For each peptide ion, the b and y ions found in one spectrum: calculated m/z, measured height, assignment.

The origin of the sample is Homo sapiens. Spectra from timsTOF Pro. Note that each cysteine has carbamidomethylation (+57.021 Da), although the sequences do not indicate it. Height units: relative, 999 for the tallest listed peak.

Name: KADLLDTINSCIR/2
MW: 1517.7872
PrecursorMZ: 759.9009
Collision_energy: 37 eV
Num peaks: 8
288.203 712 y2
541.334 941 b5
649.309 999 y5
656.361 631 b6
762.393 688 y6
863.440 500 y7
870.493 712 b8
978.467 401 y8

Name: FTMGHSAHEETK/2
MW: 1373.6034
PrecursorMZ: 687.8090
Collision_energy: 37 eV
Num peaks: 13
506.246 646 y4
574.244 999 b5
643.305 715 y5
714.342 310 y6
732.313 594 b7
801.374 939 y7
869.372 474 b8
938.433 629 y8
995.454 344 y9
998.415 474 b9
1126.495 439 y10
1127.458 663 b10
1227.542 655 y11

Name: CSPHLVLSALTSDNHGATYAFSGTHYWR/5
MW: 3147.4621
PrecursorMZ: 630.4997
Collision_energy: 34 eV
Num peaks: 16
345.123 564 b3
361.198 464 y2
453.714 787 y7^2
482.182 746 b4
524.262 505 y3
595.266 223 b5
661.320 511 y4
694.334 476 b6
762.368 447 y5
819.390 311 y6
827.381 594 y14^2
906.422 999 y7
985.432 652 y17^2
1053.490 382 y8
1287.591 229 y10
1516.697 264 y13

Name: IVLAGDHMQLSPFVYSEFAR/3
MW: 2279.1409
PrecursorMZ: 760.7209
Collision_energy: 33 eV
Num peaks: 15
558.280 502 y9^2
583.305 562 b11^2
609.299 391 y5
772.362 417 y6
836.432 432 b15^2
871.431 482 y7
965.487 161 b9
977.959 798 y17^2
1018.499 341 y8
1034.501 999 y18^2
1078.571 412 b10
1084.036 598 y19^2
1115.552 271 y9
1165.603 191 b11
1202.584 146 y10

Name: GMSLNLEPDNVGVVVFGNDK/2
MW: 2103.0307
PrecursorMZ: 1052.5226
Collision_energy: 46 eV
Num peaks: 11
433.204 442 y4
580.273 599 y5
616.312 739 b6
679.341 569 y6
745.355 999 b7
778.409 672 y7
934.499 497 y9
1033.568 357 y10
1147.611 212 y11
1359.690 242 y13
1488.733 345 y14

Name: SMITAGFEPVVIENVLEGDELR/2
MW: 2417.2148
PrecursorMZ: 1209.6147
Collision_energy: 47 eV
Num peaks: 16
433.212 506 b4
504.249 943 b5
532.273 423 y4
561.270 326 b6
708.339 999 b7
718.337 361 y6
831.421 548 y7
837.381 389 b8
930.489 389 y8
934.434 416 b9
1033.502 472 b10
1044.532 597 y9
1173.575 208 y10
1286.659 62 y11
1385.727 132 y12
1581.848 645 y14

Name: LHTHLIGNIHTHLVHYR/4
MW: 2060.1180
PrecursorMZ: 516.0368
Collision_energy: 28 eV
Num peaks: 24
251.150 840 b2
338.182 840 y2
352.198 801 b3
358.216 425 b6^2
443.748 420 b8^2
475.241 512 y3
489.257 400 b4
531.783 502 y8^2
574.310 999 y4
588.325 367 y9^2
602.341 314 b5
619.344 256 b11^2
673.857 478 y11^2
687.394 425 y5
687.873 140 b12^2
715.425 362 b6
730.399 483 y12^2
772.446 463 b7
824.453 362 y6
855.471 521 y14^2
886.489 48 b8
925.500 488 y7
999.573 270 b9
1062.559 294 y8

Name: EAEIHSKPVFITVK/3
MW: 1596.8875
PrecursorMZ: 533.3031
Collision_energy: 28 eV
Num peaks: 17
246.181 535 y2
347.229 517 y3
402.255 400 y7^2
460.313 492 y4
509.818 163 y9^2
578.348 319 y10^2
580.273 251 b5
607.381 432 y5
634.890 330 y11^2
699.411 694 y12^2
706.450 244 y6
734.930 425 y13^2
795.400 308 b7
803.503 999 y7
931.598 205 y8
1018.630 446 y9
1251.673 142 b11

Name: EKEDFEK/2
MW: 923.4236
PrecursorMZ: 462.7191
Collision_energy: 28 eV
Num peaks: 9
258.145 608 b2
276.155 479 y2
423.224 508 y3
502.214 64 b4
538.251 520 y4
649.283 619 b5
667.293 999 y5
778.325 596 b6
795.388 269 y6